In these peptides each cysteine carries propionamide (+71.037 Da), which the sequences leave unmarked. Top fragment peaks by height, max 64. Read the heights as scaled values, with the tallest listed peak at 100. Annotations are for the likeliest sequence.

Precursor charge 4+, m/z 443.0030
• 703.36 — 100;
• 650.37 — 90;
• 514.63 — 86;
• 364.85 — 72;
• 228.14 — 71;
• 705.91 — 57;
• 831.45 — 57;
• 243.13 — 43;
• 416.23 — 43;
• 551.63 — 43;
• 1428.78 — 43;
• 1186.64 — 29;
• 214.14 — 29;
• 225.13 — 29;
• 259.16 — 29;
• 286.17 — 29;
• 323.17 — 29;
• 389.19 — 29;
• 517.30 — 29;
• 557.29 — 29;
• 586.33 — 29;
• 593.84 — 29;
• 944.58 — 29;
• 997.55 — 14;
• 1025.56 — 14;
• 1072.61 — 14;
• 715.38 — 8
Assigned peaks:
ion	m/z
y6	703.36
y11 2+	650.37
y13 3+	514.63
b2	228.14
int LE	243.13
y7 2+	416.23
y12	1428.78
y10	1186.64
y4 2+	259.16
y10 2+	593.84
y9	1072.61
Best match: VQLELNQIKGEVDRK [confident]
Modifications: none
Theoretical neutral mass: 1767.9843 Da
Precursor error: -0.8 ppm
Bonds covered: 8 of 14
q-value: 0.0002
Precursor neutral mass: 1767.983 Da

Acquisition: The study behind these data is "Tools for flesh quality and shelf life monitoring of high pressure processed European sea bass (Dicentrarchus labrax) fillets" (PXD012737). Taxon: Dicentrarchus labrax. The sample: run type: pooled QC. Protease for the digest: trypsin. The mass spectrometer was TripleTOF 5600.